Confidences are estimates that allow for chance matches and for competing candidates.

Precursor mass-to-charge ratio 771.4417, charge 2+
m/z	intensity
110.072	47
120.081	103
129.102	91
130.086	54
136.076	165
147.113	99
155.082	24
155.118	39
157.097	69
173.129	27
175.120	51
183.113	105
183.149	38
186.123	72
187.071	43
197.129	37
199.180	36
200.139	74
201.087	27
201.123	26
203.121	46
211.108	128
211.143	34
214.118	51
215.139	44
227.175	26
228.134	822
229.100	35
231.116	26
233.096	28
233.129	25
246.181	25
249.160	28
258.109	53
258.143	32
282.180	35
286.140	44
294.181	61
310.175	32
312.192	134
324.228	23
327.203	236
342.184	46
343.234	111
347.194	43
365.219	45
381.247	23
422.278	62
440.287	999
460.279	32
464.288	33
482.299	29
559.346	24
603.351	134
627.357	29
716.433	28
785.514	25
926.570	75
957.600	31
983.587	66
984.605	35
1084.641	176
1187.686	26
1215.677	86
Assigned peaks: [(147.11, "y1 +K"), (246.18, "y2 +V"), (343.23, "y3 +P"), (440.29, "y4 +P"), (603.35, "y5 +Y"), (716.43, "y6 +L"), (926.57, "y8 +PL"), (983.59, "y9 +G"), (1084.64, "y10 +T"), (1215.68, "y11 +M"), (228.13, "b2 +LN"), (327.20, "b3 +V"), (129.10, "y1-H2O"), (130.09, "y1-NH3"), (422.28, "y4-H2O"), (211.11, "b2-NH3"), (310.18, "b3-NH3"), (200.14, "a2"), (155.08, "int GP"), (183.15, "int PL-CO"), (186.12, "int NV-CO"), (197.13, "int PV"), (199.18, "int LL-CO"), (203.12, "int VM-CO"), (211.14, "int PL"), (214.12, "int NV"), (227.18, "int LL"), (231.12, "int VM"), (233.10, "int MT"), (294.18, "int PPV"), (324.23, "int PLL"), (381.25, "int GPLL"), (136.08, "immonium Y")]
Top candidate: LNVMTGPLLYPPVK
Match confidence: 99%
Other contenders: -
Elemental formula: C73H120N16O18S
Calculated mass: 1540.8687 Da
Precursor error: +0.1 ppm
Explained intensity: 75%
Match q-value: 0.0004
Organism: Spodoptera frugiperda
Neutral mass: 1540.869 Da

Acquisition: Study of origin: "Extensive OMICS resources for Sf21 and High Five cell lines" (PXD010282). Species listed for the study: Spodoptera frugiperda and Trichoplusia ni. The sample: strain: Sf21; material: cells; extract: tryptic peptides, high pH reversed-phase prefractionated; method: MaxQuant Andromeda peak list, HCD FTMS. enzyme=trypsin. Fragment peaks have been charge-reduced to 1+ wherever their charge could be determined.